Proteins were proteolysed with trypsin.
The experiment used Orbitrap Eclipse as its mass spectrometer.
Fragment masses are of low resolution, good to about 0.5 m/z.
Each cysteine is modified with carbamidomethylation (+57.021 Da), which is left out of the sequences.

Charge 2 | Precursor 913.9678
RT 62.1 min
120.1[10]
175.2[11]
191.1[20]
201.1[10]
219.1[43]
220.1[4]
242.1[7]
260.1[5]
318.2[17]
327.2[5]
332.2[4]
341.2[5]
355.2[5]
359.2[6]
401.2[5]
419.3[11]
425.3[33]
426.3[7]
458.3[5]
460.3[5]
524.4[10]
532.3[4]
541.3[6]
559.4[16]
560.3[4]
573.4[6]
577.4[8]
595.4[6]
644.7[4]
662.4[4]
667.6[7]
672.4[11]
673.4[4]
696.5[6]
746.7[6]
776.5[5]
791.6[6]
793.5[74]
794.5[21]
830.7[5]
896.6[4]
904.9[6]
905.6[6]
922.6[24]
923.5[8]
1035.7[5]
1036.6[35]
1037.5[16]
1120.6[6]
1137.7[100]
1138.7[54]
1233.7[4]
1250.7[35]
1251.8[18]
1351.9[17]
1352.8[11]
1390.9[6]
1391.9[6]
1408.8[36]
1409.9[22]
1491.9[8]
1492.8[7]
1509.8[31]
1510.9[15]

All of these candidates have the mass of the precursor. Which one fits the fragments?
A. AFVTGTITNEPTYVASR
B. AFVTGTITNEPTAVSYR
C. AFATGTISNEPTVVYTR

Candidate B.

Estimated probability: 99%
Annotated peaks:
120.1,imm(F)
175.2,y1
191.1,a2
201.1,b2-H2O
219.1,b2
318.2,b3
401.2,b4-H2O
419.3,b4
425.3,y3
426.3,y3 13C
458.3,b5-H2O
524.4,y4
559.4,b6-H2O
560.3,b6-H2O 13C
577.4,b6
595.4,y5
662.4,a7
672.4,b7-H2O
673.4,b7-H2O 13C
696.5,y6
776.5,y7-NH3
791.6,b8
793.5,y7
794.5,y7 13C
922.6,y8
923.5,y8 13C
1036.6,y9
1037.5,y9 13C
1120.6,y10-NH3
1137.7,y10
1138.7,y10 13C
1233.7,y11-NH3
1250.7,y11
1251.8,y11 13C
1351.9,y12
1352.8,y12 13C
1390.9,y13-H2O
1391.9,y13-NH3
1408.8,y13
1409.9,y13 13C
1491.9,y14-H2O
1509.8,y14
1510.9,y14 13C